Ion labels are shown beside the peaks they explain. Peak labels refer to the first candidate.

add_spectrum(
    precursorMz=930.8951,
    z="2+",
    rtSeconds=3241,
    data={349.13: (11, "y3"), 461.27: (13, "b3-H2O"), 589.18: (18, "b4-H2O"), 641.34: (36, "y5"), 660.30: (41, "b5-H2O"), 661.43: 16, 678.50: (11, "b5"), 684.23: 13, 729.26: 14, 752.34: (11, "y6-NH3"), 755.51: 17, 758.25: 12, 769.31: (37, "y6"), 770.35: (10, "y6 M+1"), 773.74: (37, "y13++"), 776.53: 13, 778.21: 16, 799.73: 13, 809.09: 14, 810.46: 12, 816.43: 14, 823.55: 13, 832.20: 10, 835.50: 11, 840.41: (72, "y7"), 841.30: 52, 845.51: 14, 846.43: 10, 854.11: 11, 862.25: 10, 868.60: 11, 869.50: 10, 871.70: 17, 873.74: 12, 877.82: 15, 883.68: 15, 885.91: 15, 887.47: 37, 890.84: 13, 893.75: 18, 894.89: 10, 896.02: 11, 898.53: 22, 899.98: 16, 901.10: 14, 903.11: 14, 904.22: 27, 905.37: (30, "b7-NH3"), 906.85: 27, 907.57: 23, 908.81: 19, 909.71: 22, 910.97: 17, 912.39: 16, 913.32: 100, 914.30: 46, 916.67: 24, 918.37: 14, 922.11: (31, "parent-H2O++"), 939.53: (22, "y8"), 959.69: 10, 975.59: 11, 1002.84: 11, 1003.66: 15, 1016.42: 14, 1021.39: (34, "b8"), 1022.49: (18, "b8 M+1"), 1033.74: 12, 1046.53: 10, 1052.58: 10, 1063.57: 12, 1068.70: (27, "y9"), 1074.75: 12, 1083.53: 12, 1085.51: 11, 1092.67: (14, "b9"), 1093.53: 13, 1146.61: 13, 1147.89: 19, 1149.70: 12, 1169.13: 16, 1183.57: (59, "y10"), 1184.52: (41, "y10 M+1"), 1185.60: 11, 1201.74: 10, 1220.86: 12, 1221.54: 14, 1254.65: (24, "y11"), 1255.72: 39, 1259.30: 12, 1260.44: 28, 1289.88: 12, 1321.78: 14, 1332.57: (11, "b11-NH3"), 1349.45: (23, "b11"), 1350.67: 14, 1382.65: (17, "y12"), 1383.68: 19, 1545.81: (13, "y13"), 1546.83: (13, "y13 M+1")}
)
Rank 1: EWYQADEVAQEYDSK
Probability: 0.99
Close rivals: none
Calculated monoisotopic mass: 1859.7850 Da; Bond coverage: 11 of 14; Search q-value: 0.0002; Precursor neutral mass: 1859.776 Da; Stretches of unproven order: E1-W2, D13-K15

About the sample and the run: The sample originates from Haloferax volcanii. Recorded for this sample: strain: H66; genotype: wild type; material: cells; extract: cytosolic fraction; medium: Hv-Ca medium with uracil; time: exponential phase (OD650 0.6-0.74). For digestion, trypsin was used. The peptide ions were fragmented by CID; the mass spectrometer was LTQ Orbitrap Velos. Expect fragment mass errors of up to 0.5 m/z.